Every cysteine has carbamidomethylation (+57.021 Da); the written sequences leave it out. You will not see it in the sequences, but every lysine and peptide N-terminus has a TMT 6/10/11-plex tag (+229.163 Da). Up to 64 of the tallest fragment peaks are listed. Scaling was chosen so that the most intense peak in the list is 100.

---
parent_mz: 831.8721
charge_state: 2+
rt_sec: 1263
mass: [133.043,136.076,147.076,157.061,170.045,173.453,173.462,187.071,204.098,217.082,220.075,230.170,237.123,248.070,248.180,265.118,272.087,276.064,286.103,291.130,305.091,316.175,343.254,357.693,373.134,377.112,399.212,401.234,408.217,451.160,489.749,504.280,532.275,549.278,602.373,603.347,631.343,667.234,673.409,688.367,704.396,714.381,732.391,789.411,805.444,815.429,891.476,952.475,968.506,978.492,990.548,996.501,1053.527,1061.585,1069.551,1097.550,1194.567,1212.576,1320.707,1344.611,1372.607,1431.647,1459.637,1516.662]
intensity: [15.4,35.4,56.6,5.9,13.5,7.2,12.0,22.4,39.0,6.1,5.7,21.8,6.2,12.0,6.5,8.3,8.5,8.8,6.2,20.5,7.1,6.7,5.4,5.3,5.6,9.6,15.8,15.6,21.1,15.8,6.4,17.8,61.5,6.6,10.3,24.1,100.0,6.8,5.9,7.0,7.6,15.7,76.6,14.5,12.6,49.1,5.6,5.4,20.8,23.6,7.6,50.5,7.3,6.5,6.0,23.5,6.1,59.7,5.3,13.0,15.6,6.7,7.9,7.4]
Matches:
1. GNMVTTYTDCSGQ: 0.99
Formula: C64[13C]4H108N17[15N]O26S2; Theoretical neutral mass: 1661.7228 Da; Error: +4.1 ppm; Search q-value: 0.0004; From protein: DnaJ homolog subfamily B member 9 (DNAJB9, Q9UBS3); Protein positions: 211-223; Protein's organism: Homo sapiens
Ion assignments: {"133.043": "immonium C(cam)", "136.076": "immonium Y", "147.076": "y1", "187.071": "y2-NH3", "204.098": "y2", "217.082": "internal-TD", "220.075": "internal-CS-CO", "230.170": "whole tag", "237.123": "internal-TY-CO", "248.070": "internal-CS", "265.118": "internal-TY", "276.064": "internal-DC", "291.130": "y3", "305.091": "internal-CSG", "377.112": "internal-TDC", "401.234": "b2", "451.160": "y4", "504.280": "a3", "532.275": "b3", "603.347": "a4", "631.343": "b4", "667.234": "y6", "704.396": "a5", "714.381": "b5-H2O", "732.391": "b5", "815.429": "b6-H2O", "968.506": "a7", "978.492": "b7-H2O", "996.501": "b7", "1069.551": "a8", "1097.550": "b8", "1194.567": "b9-H2O", "1212.576": "b9", "1344.611": "a10", "1372.607": "b10", "1431.647": "a11", "1459.637": "b11", "1516.662": "b12"}

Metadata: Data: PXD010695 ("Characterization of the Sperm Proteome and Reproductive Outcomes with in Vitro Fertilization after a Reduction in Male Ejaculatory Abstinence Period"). Sampled organism(s): Homo sapiens. Sample details: material: sperm from semen; clinical group: normal. Protease used: trypsin. How were the spectra acquired? On Orbitrap Fusion, using HCD.